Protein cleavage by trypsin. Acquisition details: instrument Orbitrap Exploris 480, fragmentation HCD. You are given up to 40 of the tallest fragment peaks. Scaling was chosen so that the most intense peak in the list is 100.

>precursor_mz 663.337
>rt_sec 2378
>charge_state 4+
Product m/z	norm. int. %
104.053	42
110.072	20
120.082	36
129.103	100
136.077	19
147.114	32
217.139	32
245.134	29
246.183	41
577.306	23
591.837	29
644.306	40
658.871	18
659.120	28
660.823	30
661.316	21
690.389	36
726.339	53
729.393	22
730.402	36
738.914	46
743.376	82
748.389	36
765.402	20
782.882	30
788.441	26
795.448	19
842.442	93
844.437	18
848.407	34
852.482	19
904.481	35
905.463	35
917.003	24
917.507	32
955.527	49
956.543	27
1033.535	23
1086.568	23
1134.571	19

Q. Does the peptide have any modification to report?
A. Modifications to report: none.

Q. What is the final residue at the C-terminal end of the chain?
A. Residue: lysine (K).

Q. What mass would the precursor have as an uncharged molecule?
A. (m/z − 1.00728) × 4 = 2649.319 Da.

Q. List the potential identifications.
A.
  AVDRSDVVLMLMDATEGVTEQDKK [almost certain]

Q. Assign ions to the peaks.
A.
104.05 immonium M
129.10 y1-H2O
147.11 y1
217.14 int. LM-CO
245.13 int. LM
644.31 b6
660.82 y12²⁺
726.34 y13²⁺
743.38 b7
748.39 y6
782.88 y14²⁺
842.44 b8
848.41 y15²⁺
904.48 y8
955.53 b9
1033.54 y9
1086.57 b10
1134.57 y10

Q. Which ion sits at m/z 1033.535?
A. You are looking at y9 at m/z 1033.535, which corresponds to the last 9 residues (EGVTEQDKK), charge 1+.

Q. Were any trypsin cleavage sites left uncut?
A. The sequence shows 2: after R4 and K23.

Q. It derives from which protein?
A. GTPase Der (der, A0A8S0W3V3), residues 259 to 282.

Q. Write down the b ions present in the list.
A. b6, b7, b8, b9 and b10.